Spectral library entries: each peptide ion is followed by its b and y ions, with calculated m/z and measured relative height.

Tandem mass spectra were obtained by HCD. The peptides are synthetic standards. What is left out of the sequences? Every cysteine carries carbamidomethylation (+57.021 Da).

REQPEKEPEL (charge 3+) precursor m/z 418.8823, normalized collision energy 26
132.10 = 865 "y1"
207.61 = 64 "b3²⁺"
358.20 = 99 "y3"
414.21 = 940 "b3"
421.22 = 305 "y7²⁺"
449.22 = 651 "b7²⁺"
485.25 = 47 "y8²⁺"
497.75 = 457 "b8²⁺"
511.26 = 36 "b4"
562.27 = 999 "b9²⁺"
615.33 = 169 "y5"
640.30 = 390 "b5"
744.38 = 57 "y6"
768.40 = 123 "b6"
841.43 = 85 "y7"
897.44 = 319 "b7"

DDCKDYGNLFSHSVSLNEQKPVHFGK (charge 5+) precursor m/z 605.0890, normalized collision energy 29
147.11 = 268 "y1"
204.13 = 314 "y2"
231.06 = 287 "b2"
317.61 = 65 "b5²⁺"
342.70 = 154 "y6²⁺"
351.20 = 327 "y3"
391.09 = 90 "b3"
406.74 = 80 "y7²⁺"
427.65 = 76 "b7²⁺"
470.77 = 131 "y8²⁺"
484.67 = 70 "b8²⁺"
488.26 = 149 "y4"
519.19 = 159 "b4"
535.29 = 139 "y9²⁺"
569.64 = 484 "y15³⁺"
592.31 = 301 "y10²⁺"
598.65 = 527 "y16³⁺"
634.21 = 274 "b5"
647.67 = 517 "y17³⁺"
648.86 = 199 "y11²⁺"
684.38 = 999 "y6"
685.37 = 687 "y18³⁺"
692.37 = 503 "y12²⁺"
723.38 = 374 "y19³⁺"
741.91 = 161 "y13²⁺"
742.39 = 529 "y20³⁺"
785.42 = 426 "y14²⁺"
853.95 = 333 "y15²⁺"
897.47 = 444 "y16²⁺"

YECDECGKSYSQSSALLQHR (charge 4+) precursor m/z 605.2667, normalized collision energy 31
156.59 = 33 "y2²⁺"
175.12 = 224 "y1"
220.62 = 23 "y3²⁺"
277.16 = 157 "y4²⁺"
293.11 = 583 "b2"
312.18 = 284 "y2"
333.71 = 226 "y5²⁺"
369.22 = 140 "y6²⁺"
412.74 = 156 "y7²⁺"
440.24 = 688 "y3"
453.14 = 71 "b3"
456.26 = 145 "y8²⁺"
520.29 = 71 "y9²⁺"
521.27 = 27 "y14³⁺"
553.32 = 999 "y4"
563.80 = 122 "y10²⁺"
568.17 = 44 "b4"
574.62 = 52 "y15³⁺"
617.63 = 67 "y16³⁺"
645.33 = 47 "y11²⁺"
646.73 = 28 "b10²⁺"
655.97 = 161 "y17³⁺"
666.40 = 638 "y5"
688.85 = 123 "y12²⁺"
690.25 = 49 "b11²⁺"
697.21 = 28 "b5"
709.32 = 762 "y18³⁺"
737.44 = 483 "y6"
752.33 = 200 "y19³⁺"
754.28 = 30 "b12²⁺"
781.41 = 141 "y14²⁺"
824.47 = 355 "y7"
861.42 = 142 "y15²⁺"
911.51 = 382 "y8"
925.94 = 80 "y16²⁺"
983.46 = 96 "y17²⁺"
1039.56 = 45 "y9"
1126.60 = 44 "y10"

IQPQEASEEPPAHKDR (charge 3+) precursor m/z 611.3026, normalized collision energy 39
175.12 = 365 "y1"
242.15 = 162 "b2"
362.20 = 189 "y6²⁺"
410.72 = 432 "y7²⁺"
418.24 = 143 "y3"
723.39 = 265 "y6"
795.88 = 209 "y14²⁺"
820.44 = 999 "y7"
949.48 = 131 "y8"
1165.56 = 191 "y10"
1236.60 = 147 "y11"
1365.64 = 137 "y12"

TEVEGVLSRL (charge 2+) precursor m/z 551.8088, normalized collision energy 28
132.10 = 11 "y1"
231.10 = 999 "b2"
288.20 = 26 "y2"
330.17 = 202 "b3"
375.24 = 138 "y3"
387.23 = 4 "y7²⁺"
436.76 = 51 "y8²⁺"
459.21 = 59 "b4"
486.26 = 25 "b9²⁺"
488.32 = 322 "y4"
501.28 = 3 "y9²⁺"
516.23 = 39 "b5"
587.39 = 101 "y5"
615.30 = 26 "b6"
644.41 = 765 "y6"
728.38 = 5 "b7"
773.45 = 805 "y7"
872.52 = 772 "y8"
1001.56 = 24 "y9"

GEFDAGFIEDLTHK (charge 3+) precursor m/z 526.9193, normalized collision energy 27
147.11 = 113 "y1"
187.07 = 321 "b2"
284.17 = 66 "y2"
334.14 = 215 "b3"
385.22 = 102 "y3"
428.23 = 109 "y7²⁺"
449.17 = 46 "b4"
498.30 = 113 "y4"
501.77 = 83 "y8²⁺"
530.28 = 444 "y9²⁺"
565.80 = 460 "y10²⁺"
577.23 = 37 "b6"
613.33 = 252 "y5"
623.31 = 999 "y11²⁺"
696.84 = 534 "y12²⁺"
742.37 = 637 "y6"
855.46 = 467 "y7"
1002.53 = 100 "y8"
1130.58 = 48 "y10"

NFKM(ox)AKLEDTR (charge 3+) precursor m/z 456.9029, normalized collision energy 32
175.12 = 89 "y1"
262.12 = 49 "b2"
269.13 = 7 "b4²⁺"
276.17 = 999 "y2"
317.16 = 37 "y5²⁺"
381.21 = 39 "y6²⁺"
390.21 = 23 "b3"
391.19 = 143 "y3"
416.73 = 58 "y7²⁺"
425.24 = 13 "b7²⁺"
489.76 = 6 "b8²⁺"
490.25 = 172 "y8²⁺"
520.24 = 334 "y4"
537.25 = 15 "b4"
547.27 = 29 "b9²⁺"
554.29 = 380 "y9²⁺"
608.29 = 26 "b5"
627.83 = 172 "y10²⁺"
633.32 = 399 "y5"
736.38 = 18 "b6"
761.42 = 48 "y6"
832.45 = 175 "y7"
979.49 = 40 "y8"